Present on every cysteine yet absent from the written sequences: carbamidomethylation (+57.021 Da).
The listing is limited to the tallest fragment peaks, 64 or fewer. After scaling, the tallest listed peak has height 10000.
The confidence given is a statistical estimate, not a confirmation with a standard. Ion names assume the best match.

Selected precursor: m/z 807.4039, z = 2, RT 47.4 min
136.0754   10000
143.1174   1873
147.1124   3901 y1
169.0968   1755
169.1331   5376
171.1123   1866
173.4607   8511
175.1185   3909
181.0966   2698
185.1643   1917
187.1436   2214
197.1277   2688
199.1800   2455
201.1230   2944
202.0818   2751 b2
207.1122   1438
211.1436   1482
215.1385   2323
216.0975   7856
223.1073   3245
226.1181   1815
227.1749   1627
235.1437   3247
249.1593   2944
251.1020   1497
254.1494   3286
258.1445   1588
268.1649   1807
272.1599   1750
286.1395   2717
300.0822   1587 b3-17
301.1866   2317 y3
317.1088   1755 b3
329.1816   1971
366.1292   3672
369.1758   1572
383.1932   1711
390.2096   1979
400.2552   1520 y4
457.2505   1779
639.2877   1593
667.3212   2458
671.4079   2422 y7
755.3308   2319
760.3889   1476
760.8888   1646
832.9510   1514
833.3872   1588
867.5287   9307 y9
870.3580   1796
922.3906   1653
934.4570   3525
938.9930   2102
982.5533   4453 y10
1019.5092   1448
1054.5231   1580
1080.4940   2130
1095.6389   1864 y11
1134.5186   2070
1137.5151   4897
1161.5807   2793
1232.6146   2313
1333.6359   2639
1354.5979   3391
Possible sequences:
#1 SNDSDIDPVGTLVGPK, 0.99
Mods: none
Precursor mass error: -0.7 ppm
Explained intensity: 18%
Bond coverage: 9 of 15
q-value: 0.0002
Order not shown by the fragments: S1-N2, S4-D5, P8-V9, G10-L12, G14-P15

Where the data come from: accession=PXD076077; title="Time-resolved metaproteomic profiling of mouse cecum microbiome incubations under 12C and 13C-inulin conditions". Peptides were produced with trypsin as the protease. Run on Orbitrap Fusion, fragmented with HCD.